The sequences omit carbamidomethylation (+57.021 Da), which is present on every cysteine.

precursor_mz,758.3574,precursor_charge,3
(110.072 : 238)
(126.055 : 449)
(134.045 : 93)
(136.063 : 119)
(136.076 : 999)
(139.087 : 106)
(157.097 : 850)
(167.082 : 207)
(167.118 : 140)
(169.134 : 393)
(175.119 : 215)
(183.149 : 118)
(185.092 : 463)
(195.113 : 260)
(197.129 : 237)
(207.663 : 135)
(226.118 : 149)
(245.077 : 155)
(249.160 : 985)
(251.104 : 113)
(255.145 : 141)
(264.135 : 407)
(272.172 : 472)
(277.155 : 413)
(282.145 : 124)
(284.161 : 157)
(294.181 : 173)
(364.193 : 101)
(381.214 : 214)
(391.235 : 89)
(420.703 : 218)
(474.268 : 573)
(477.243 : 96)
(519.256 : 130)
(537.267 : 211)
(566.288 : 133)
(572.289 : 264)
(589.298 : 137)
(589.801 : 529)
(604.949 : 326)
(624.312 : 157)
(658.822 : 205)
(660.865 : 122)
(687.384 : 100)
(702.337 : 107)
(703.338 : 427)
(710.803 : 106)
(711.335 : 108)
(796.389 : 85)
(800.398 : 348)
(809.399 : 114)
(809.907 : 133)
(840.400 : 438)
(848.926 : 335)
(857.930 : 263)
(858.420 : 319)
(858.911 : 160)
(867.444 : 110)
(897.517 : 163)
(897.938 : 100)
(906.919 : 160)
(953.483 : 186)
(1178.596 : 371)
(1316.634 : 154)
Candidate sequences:
- IYSPPPVSSS[Phospho]PQLHNDTTPR (90%)
Modifications: phosphorylation on S10 | Theoretical neutral mass: 2272.0525 Da | Backbone bonds with an ion: 10 of 19 | Measured neutral mass: 2272.050 Da | Order taken from the database: I1-Y2, S3-P4, P5-S10, P11-Q12
Fragment assignments:
110.072 → immonium H
136.076 → immonium Y
157.097 → SP-28 internal
167.082 → SP-18 internal
167.118 → PP-28 internal
169.134 → PV-28 internal
175.119 → y1
185.092 → SP internal
195.113 → PP internal
197.129 → PV internal
226.118 → PQ internal
249.160 → a2
251.104 → YS internal
255.145 → y2-17
264.135 → SPP-18 internal
272.172 → y2
277.155 → b2
282.145 → SPP internal
284.161 → PVS internal
294.181 → PPV internal
381.214 → PPVS internal
391.235 → PPPV internal
420.703 → y7(2+)
474.268 → y4
477.243 → y8(2+)
589.298 → y5
589.801 → y10(2+)
624.312 → y11-98(2+)
703.338 → y6
809.399 → y15-98(2+)
809.907 → y15-98(2+)+i
840.400 → y7
857.930 → y16-98(2+)
858.420 → y16-98(2+)+i
858.911 → y16-98(2+)+2i
906.919 → y16(2+)
953.483 → y8
1178.596 → y10

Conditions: The sample was prepared from Neurospora crassa. The sample: strain: FGSC 2489; genotype: wild type; medium: Vogel's salts, pre-grown on 2% sucrose; treatment: glucomannodextrins; dose: 2 mM; time: 2 minute; extract: IMAC phosphopeptide enrichment. Note that the instrument was Q Exactive.